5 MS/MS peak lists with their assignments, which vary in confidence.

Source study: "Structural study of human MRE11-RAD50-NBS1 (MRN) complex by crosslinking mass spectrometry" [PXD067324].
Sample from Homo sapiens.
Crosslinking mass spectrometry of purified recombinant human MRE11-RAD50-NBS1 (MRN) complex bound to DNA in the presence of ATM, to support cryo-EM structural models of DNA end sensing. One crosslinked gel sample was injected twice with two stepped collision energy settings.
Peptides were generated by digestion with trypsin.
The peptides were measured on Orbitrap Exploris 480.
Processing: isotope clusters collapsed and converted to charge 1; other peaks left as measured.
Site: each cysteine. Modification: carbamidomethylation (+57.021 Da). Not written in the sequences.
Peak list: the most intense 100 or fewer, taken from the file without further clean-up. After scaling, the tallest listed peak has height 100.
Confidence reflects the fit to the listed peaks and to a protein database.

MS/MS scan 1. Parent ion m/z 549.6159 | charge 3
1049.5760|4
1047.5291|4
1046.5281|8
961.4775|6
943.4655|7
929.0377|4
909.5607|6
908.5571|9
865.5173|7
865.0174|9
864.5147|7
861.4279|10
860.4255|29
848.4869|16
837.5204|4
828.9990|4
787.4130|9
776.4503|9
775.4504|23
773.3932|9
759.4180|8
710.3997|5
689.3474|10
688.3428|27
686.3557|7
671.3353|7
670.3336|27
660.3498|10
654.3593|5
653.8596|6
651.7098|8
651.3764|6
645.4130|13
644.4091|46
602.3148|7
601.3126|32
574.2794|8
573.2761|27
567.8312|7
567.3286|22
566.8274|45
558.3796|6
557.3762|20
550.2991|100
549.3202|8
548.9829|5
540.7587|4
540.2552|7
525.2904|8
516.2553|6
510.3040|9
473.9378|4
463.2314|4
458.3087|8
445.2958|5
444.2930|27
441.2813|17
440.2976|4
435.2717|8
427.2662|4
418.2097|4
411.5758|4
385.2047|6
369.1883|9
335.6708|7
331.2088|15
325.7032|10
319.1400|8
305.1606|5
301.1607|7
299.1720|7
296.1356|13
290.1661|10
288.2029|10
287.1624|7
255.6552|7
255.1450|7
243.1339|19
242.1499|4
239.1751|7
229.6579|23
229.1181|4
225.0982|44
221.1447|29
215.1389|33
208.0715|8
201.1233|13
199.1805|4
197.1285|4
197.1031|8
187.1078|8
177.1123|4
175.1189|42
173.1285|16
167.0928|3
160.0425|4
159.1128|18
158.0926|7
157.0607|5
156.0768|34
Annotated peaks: none
Sequences that fit: not identified

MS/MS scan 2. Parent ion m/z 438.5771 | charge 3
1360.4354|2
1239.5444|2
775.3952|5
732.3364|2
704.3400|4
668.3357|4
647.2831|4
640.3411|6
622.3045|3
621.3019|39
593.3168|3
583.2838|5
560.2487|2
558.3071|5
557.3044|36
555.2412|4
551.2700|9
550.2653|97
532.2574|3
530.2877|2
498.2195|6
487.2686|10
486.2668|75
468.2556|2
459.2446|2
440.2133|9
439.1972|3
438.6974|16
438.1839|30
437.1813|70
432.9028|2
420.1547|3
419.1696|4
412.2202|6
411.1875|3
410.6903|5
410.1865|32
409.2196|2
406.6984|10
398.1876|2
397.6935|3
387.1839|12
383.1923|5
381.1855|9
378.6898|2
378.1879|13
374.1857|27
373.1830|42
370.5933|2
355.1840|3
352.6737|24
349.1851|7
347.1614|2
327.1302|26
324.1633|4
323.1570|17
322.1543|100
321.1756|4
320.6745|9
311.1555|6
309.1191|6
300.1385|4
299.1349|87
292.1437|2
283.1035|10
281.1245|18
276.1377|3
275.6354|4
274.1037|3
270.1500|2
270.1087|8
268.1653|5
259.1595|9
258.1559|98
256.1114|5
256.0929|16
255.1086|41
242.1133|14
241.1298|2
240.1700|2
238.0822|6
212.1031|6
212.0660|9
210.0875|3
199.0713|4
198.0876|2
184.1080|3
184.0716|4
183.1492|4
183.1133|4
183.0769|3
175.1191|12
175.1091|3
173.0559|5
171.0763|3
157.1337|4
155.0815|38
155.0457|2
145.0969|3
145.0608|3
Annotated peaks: none
Sequences that fit: no reliable match

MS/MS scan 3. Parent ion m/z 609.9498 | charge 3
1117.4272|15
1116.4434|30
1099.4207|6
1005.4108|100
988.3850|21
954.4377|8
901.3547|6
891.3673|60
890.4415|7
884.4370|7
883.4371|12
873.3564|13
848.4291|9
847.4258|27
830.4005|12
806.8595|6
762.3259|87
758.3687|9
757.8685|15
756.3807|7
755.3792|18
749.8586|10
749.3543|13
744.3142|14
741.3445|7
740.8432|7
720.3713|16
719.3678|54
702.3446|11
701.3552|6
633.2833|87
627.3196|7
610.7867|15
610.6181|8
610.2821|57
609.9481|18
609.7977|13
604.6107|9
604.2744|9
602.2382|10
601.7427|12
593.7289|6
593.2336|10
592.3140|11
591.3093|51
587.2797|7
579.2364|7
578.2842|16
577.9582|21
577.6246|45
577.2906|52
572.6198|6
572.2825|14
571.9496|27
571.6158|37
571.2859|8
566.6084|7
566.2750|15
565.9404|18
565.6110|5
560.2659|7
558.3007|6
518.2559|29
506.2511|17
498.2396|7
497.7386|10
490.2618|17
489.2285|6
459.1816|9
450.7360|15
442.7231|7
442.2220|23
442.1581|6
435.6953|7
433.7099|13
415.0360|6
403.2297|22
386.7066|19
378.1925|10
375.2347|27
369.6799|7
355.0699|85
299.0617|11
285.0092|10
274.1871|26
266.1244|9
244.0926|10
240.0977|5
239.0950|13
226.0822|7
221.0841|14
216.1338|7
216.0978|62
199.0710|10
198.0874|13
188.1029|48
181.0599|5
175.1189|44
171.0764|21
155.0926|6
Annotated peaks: none
Sequences that fit: none found

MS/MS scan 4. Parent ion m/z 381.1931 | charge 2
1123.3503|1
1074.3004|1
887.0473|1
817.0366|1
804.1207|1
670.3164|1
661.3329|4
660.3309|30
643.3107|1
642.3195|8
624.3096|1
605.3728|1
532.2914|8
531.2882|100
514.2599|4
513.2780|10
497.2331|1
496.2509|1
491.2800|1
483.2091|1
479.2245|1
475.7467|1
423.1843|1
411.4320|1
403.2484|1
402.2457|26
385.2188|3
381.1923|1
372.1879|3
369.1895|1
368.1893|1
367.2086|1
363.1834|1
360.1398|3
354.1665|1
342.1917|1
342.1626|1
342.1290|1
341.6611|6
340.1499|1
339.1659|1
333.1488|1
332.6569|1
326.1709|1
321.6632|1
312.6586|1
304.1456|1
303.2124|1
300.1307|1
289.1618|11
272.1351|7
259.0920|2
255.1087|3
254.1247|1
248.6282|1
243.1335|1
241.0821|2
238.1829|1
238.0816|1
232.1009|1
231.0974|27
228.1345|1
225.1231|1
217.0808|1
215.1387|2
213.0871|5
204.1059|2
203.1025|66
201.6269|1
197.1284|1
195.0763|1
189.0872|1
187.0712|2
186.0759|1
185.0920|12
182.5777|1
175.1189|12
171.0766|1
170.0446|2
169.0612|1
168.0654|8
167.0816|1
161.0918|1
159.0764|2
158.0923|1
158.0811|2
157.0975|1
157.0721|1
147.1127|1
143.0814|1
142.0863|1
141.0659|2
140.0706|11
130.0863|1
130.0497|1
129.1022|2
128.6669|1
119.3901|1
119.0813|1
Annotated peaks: 175.1189: y1, 402.2457: y4, 201.6269: y4++, 531.2882: y5, 660.3309: y6, 231.0974: b2, 360.1398: b3, 158.0923: y1-NH3, 385.2188: y4-NH3, 513.2780: y5-H2O, 514.2599: y5-NH3, 642.3195: y6-H2O, 643.3107: y6-NH3, 321.6632: y6-H2O++, 213.0871: b2-H2O, 342.1290: b3-H2O, 203.1025: a2, 372.1879: prec-H2O++, 381.1923: prec++, 129.1022: int VG-CO, 157.0975: int VG, 228.1345: int AVG, 241.0821: int EE-H2O, 259.0920: int EE, 204.1059: a2 isotope, 232.1009: b2 isotope, 403.2484: y4 isotope, 532.2914: y5 isotope, 661.3329: y6 isotope
Sequences that fit:
#1 TEEAVGR	0.80

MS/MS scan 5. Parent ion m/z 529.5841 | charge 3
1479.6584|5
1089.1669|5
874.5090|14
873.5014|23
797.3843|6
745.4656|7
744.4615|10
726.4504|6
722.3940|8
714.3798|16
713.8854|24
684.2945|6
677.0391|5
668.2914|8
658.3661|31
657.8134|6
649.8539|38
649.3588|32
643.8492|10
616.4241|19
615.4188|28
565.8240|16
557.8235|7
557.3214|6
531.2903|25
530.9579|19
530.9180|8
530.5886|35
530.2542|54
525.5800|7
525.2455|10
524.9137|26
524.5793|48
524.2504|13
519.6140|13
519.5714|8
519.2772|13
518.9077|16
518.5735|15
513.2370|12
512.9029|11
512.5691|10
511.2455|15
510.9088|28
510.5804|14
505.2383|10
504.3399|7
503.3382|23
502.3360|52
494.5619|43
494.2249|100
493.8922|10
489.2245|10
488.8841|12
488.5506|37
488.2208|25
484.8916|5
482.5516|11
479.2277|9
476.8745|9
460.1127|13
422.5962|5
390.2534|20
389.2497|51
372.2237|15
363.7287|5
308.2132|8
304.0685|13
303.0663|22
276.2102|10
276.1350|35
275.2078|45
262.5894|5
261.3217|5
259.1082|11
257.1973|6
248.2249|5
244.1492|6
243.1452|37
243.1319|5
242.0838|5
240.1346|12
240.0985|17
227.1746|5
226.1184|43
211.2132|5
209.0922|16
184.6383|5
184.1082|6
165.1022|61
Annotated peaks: none
Sequences that fit: none found